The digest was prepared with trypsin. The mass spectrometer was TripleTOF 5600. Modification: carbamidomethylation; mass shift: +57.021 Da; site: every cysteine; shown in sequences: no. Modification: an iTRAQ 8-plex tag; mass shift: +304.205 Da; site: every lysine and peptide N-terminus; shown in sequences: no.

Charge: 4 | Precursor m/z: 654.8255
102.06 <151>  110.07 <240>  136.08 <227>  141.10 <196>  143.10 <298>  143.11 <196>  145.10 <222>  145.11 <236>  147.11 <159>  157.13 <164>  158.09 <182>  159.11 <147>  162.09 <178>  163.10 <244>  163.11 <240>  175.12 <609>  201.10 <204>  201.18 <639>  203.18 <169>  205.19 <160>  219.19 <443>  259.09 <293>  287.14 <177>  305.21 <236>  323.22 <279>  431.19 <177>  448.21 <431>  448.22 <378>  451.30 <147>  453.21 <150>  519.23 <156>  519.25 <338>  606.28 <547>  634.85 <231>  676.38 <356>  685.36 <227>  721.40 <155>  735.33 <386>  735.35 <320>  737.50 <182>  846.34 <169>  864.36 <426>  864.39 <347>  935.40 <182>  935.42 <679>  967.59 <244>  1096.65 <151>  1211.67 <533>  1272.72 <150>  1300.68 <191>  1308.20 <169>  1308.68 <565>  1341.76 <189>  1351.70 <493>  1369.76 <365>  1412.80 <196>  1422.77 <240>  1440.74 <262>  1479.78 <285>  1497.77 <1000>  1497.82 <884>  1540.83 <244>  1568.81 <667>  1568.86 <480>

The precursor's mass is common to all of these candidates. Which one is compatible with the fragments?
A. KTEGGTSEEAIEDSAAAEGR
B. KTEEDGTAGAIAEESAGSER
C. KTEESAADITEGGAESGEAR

Answer: B
Matched b and y ions: 4 for A, 17 for B and 6 for C.

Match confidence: secure
Annotated peaks: y1 at 175.12 | y4 at 448.22 | y5 at 519.25 | y6 at 606.28 | y7 at 735.33 | y8 at 864.36 | y9 at 935.40 | b1 at 737.50 | b3 at 967.59 | b4 at 1096.65 | b5 at 1211.67 | b6++ at 634.85 | b7 at 1369.76 | b7++ at 685.36 | b8 at 1440.74 | b9 at 1497.82 | b10 at 1568.86 | y1-NH3 at 158.09 | y2-NH3 at 287.14 | y4-NH3 at 431.19 | y8-H2O at 846.34 | b7-H2O at 1351.70 | b7-H2O++ at 676.38 | b8-H2O at 1422.77 | b9-H2O at 1479.78 | a10 at 1540.83 | internal-EE at 259.09 | imm. E at 102.06 | whole tag at 305.21